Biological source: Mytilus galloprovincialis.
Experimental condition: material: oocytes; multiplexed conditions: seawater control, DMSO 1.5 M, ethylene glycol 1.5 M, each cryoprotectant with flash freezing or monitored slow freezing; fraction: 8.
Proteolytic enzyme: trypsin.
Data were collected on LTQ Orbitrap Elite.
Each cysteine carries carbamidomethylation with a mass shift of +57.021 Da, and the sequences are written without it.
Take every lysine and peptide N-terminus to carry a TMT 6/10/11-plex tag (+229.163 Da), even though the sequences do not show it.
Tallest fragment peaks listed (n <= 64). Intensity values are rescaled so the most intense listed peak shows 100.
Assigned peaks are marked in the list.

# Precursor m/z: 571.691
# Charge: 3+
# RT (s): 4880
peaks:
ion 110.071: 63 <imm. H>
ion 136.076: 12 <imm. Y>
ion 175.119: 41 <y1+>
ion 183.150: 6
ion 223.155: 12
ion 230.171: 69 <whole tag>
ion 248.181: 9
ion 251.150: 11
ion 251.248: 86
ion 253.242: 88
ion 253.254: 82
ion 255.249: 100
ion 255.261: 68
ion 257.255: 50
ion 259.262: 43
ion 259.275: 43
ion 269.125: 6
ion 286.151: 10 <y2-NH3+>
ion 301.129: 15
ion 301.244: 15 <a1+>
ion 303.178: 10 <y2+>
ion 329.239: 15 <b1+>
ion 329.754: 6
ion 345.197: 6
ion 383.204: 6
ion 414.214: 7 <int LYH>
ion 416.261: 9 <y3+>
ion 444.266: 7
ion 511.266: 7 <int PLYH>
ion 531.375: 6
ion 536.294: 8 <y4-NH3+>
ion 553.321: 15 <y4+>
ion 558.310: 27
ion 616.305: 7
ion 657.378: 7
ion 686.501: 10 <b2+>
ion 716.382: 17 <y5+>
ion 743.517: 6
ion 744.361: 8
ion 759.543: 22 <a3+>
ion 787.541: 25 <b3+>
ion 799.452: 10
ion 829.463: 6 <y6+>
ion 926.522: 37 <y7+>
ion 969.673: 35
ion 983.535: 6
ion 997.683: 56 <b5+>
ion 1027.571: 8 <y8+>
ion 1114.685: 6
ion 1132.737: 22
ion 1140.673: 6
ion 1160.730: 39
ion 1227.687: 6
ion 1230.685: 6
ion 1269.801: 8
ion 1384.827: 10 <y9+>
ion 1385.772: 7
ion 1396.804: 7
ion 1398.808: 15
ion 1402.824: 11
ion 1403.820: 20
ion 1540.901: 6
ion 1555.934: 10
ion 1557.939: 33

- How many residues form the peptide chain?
  Residues: 10.

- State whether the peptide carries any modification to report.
  None to report.

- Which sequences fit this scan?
  VKTPLYHIQR
Certainty: 90%
Apparently also in the isolation window: DVNVSQVQSEPQR (3+, m/z 572.30): 444.266 is b2+; 558.310 is b3+; 616.305 is y5+; 657.378 is b4+; 744.361 is y6+